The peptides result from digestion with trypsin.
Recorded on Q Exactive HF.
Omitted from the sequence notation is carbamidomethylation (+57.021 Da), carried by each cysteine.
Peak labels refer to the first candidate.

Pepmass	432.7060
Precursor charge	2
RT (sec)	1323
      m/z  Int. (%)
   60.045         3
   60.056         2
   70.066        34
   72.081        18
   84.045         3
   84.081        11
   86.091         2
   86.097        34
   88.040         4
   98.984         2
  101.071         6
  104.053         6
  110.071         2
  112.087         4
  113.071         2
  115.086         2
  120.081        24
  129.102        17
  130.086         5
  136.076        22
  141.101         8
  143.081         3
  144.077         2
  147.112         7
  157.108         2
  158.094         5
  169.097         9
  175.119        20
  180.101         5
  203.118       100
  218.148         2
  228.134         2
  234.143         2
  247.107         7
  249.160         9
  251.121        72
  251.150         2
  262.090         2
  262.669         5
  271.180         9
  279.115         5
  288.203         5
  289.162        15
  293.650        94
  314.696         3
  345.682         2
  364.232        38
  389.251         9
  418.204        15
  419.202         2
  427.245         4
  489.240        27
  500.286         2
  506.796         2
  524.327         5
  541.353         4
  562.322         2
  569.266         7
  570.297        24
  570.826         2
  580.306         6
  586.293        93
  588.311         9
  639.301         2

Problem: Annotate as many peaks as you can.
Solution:
* 175.119 = y1 +R
* 289.162 = y2 +N
* 418.204 = y3 +E
* 489.240 = y4 +A
* 586.293 = y5 +P
* 293.650 = y5 2+
* 279.115 = b2 +FM
* 157.108 = y1-H2O
* 158.094 = y1-NH3
* 569.266 = y5-NH3
* 251.121 = a2
* 141.101 = internal PA-CO
* 169.097 = internal PA
* 70.066 = P immonium
* 84.045 = E-H2O immonium
* 104.053 = M immonium
* 112.087 = R-NH3 immonium
* 120.081 = F immonium

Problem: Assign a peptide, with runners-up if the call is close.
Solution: {"FMPAENR": "99%"}